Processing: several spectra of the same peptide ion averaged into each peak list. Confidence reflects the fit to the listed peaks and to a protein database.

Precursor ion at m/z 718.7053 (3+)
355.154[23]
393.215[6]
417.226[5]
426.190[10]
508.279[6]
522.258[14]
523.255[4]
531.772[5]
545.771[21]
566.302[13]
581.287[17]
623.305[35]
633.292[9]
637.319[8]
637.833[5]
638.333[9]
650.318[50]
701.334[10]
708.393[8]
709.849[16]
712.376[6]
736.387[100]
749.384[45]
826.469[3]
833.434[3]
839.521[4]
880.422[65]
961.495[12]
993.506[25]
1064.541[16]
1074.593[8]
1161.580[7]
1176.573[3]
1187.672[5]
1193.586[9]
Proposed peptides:
  HVVATDLPQEALMVQEFAR, 0.99
Modified residues: none
Backbone bonds with an ion: 12 of 18
Residues whose order the peaks leave open: H1-T5, F17-R19
Ion assignments: b7 736.387 | y7 880.422 | y5 650.318 | y6 749.384 | b6 623.305 | y8 993.506 | internal PQE 355.154 | b10²⁺ 545.771 | b11²⁺ 581.287 | y9 1064.541 | y12²⁺ 709.849 | y4 522.258 | b9 961.495 | internal PQEA 426.190 | y12-NH3²⁺ 701.334 | y5-NH3 633.292 | y10 1193.586 | a7 708.393 | b11 1161.580 | b5 508.279 | y3 393.215 | b12²⁺ 637.833 | b8²⁺ 417.226 | y4 isotope 523.255 | b8 833.434 | y10-NH3 1176.573

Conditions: The origin of the sample is Zea mays. Acquired with CID fragmentation.